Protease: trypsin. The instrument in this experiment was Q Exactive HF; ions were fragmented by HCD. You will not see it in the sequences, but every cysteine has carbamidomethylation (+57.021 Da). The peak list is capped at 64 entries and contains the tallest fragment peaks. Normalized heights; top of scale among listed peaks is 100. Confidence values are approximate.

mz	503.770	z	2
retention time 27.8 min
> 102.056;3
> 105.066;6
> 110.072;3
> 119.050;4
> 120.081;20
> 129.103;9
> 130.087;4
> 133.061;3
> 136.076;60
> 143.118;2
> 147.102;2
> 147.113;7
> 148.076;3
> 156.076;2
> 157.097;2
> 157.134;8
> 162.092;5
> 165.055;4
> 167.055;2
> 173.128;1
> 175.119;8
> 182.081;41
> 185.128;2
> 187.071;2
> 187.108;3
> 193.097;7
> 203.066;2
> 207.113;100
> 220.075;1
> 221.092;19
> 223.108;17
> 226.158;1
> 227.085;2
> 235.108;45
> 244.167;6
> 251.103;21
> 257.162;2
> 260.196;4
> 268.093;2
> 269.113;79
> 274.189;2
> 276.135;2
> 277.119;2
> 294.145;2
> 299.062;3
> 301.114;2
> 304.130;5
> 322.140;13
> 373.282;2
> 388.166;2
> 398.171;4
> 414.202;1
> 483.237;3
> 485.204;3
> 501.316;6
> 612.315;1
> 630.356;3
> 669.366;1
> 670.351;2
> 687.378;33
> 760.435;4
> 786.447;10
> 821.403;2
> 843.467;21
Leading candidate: YGVGENLVR
Confidence: near certain
PTMs: none
Formula: C44H71N13O14
Backbone bonds with an ion: 7 of 8
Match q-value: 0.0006
Residues whose order the peaks leave open: N6-L7
Matched peaks: 175.119 y1, 274.189 y2, 501.316 y4, 630.356 y5, 687.378 y6, 786.447 y7, 843.467 y8, 221.092 b2, 257.162 y2-NH3, 669.366 y6-H2O, 670.351 y6-NH3, 193.097 a2, 301.114 int GEN, 414.202 int GENL, 102.056 imm E, 136.076 imm Y